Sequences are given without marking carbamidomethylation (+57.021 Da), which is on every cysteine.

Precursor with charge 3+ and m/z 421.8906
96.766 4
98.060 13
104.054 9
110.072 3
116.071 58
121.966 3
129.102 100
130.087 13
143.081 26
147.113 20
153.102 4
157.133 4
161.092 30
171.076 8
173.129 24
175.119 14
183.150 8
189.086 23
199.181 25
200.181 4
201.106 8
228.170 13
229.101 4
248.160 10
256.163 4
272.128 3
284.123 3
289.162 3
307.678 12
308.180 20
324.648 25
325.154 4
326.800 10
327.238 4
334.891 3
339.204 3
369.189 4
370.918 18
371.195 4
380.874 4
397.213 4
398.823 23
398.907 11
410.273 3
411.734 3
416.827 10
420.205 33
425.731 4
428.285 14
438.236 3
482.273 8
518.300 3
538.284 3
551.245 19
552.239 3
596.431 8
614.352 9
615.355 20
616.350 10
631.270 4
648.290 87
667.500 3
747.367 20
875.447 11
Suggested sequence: STTVKVPMMNR [99%]
Mods: none; Precursor error: +1.9 ppm; Bond coverage: 8 of 10; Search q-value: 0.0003; Precursor neutral mass: 1262.650 Da
Fragment annotation:
96.766 4 ?
98.060 13 ?
104.054 9 immonium M
110.072 3 ?
116.071 58 ?
121.966 3 ?
129.102 100 ?
130.087 13 ?
143.081 26 ?
147.113 20 ?
153.102 4 ?
157.133 4 ?
161.092 30 a2
171.076 8 b2-H2O
173.129 24 ?
175.119 14 y1
183.150 8 ?
189.086 23 b2
199.181 25 ?
200.181 4 ?
201.106 8 ?
228.170 13 ?
229.101 4 ?
248.160 10 ?
256.163 4 ?
272.128 3 b3-H2O
284.123 3 ?
289.162 3 y2
307.678 12 ?
308.180 20 ?
324.648 25 y5^2
325.154 4 ?
326.800 10 ?
327.238 4 internal-VKV
334.891 3 ?
339.204 3 ?
369.189 4 ?
370.918 18 ?
371.195 4 b4-H2O
380.874 4 ?
397.213 4 ?
398.823 23 ?
398.907 11 ?
410.273 3 ?
411.734 3 ?
416.827 10 ?
420.205 33 y3
425.731 4 ?
428.285 14 internal-TVKV
438.236 3 y7^2
482.273 8 ?
518.300 3 ?
538.284 3 y9^2
551.245 19 y4
552.239 3 ?
596.431 8 ?
614.352 9 ?
615.355 20 ?
616.350 10 ?
631.270 4 y5-NH3
648.290 87 y5
667.500 3 ?
747.367 20 y6
875.447 11 y7

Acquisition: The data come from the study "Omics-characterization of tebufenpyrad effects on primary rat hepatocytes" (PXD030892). Material from Rattus norvegicus was analysed. Cells lysed in IP lysis buffer; media proteins acetone-precipitated; urea denaturation, TCEP reduction, iodoacetamide alkylation, trypsin digestion, C18 tip desalting; LC-MS/MS on Q Exactive. Conditions of this sample: treatment: vehicle (DMSO); dose: 0 µM (1% DMSO); time: 24 h. The protease used was trypsin. Acquisition was done on Q Exactive.